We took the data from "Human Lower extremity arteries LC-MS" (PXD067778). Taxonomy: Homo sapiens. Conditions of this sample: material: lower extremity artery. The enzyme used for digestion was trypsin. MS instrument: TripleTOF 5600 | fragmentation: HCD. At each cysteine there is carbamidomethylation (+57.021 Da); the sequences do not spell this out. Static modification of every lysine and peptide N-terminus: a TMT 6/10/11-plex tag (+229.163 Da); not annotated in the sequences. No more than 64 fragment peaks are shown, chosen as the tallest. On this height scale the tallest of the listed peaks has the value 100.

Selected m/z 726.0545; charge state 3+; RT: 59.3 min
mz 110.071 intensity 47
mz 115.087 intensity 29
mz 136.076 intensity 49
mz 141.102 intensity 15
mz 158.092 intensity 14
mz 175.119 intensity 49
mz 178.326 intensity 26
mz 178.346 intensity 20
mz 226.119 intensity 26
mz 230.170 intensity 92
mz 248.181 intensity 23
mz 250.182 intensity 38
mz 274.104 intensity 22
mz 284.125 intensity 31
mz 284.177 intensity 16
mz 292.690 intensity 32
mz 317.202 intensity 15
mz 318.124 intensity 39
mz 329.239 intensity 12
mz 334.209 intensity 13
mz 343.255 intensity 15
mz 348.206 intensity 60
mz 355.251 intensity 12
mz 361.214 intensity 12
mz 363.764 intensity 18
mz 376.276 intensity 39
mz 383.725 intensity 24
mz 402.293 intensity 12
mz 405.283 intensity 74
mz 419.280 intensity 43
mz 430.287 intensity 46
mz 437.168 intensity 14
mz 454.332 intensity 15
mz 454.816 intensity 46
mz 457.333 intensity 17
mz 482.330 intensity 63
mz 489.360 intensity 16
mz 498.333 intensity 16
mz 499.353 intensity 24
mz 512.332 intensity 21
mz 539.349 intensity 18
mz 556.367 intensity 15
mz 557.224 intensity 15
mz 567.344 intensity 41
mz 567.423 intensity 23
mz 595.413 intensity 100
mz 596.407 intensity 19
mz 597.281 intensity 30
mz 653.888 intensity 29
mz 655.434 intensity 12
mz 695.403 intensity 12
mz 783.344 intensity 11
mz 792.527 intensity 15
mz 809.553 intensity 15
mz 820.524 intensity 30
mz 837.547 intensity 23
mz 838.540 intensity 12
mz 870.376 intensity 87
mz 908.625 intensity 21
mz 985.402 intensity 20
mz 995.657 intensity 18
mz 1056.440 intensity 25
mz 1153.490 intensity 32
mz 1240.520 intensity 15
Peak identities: 175.119 y_1; 597.281 y_4; 783.344 y_6; 870.376 y_7; 985.402 y_8; 1056.440 y_9; 1153.490 y_10; 1240.520 y_11; 343.255 b_1; 499.353 b_2; 250.182 b_2 2+; 355.251 b_4 2+; 837.547 b_5; 419.280 b_5 2+; 512.332 b_7 2+; 653.888 b_10 2+; 158.092 y_1-NH3; 318.124 y_2-NH3; 482.330 b_2-NH3; 595.413 b_3-NH3; 820.524 b_5-NH3; 809.553 a_5; 226.119 internal-PQ; 274.104 internal-ADS; 284.125 internal-PAD; 437.168 internal-SGEY; 557.224 internal-PADSGE; 136.076 Imm-Y; 230.170 cleaved tag
Candidates, best first:
  LRLPQVSPADSGEYVCR | 0.99
Calculated monoisotopic mass: 2175.1309 Da; Share of listed intensity explained: 54%; Bond coverage: 12 of 16; Protein match: Basement membrane-specific heparan sulfate proteoglycan core protein (HSPG2, P98160); Protein positions: 2102-2118; Organism: Homo sapiens; Neutral mass: 2175.142 Da